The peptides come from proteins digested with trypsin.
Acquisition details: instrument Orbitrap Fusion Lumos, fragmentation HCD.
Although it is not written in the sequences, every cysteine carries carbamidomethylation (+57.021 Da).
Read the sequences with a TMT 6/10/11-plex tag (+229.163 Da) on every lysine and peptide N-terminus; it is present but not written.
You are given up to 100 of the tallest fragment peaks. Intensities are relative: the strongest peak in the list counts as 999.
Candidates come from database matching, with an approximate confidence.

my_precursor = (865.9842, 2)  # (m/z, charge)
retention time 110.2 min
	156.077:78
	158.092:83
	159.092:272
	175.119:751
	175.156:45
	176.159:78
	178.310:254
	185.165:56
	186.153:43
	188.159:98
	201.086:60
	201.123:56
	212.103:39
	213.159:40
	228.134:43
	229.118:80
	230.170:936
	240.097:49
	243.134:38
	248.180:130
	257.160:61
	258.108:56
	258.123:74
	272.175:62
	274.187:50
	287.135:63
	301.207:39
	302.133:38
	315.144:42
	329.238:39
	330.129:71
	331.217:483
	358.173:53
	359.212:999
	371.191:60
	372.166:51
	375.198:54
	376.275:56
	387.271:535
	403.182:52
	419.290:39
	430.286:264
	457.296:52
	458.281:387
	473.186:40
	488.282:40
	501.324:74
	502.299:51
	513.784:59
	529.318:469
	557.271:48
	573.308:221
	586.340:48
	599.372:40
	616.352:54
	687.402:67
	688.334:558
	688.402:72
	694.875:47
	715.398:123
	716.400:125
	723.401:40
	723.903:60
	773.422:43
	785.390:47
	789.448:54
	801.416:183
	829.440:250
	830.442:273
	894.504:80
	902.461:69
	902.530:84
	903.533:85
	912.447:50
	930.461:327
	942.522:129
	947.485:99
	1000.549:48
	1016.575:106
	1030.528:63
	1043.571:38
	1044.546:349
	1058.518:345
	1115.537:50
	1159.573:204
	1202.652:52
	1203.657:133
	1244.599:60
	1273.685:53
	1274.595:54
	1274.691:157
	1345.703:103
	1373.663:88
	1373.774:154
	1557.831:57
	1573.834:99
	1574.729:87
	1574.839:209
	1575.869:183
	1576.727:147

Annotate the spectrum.
y1 175.119, y2 274.187, y3 387.271, y4 502.299, y6 688.402, y7 789.448, y8 902.530, y9 1016.575, y10 1202.652, y11 1273.685, b1 359.212, b2 458.281, b3 529.318, b4 715.398, b5 829.440, b6 942.522, b7 1043.571, y1-NH3 158.092, y2-NH3 257.160, a1 331.217, a2 430.286, a3 501.324, a4 687.402, internal-SVD 302.133, internal-AWN 372.166, internal-TSVD 403.182, imm(W) 159.092, cleaved tag 230.170, y8 isotope 903.533

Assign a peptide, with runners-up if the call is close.
EVAWNLTSVDLVR
Probability correct: 99%
Looks chimeric with: EVDDLEQWIAER/2 at m/z 866.44, with y3 375.198, y4 488.282, b3 573.308, b4 688.334, b5 801.416, b6 930.461, y8 1044.546, b7 1058.518, y9 1159.573, b8 1244.599, y10 1274.595, y11 1373.663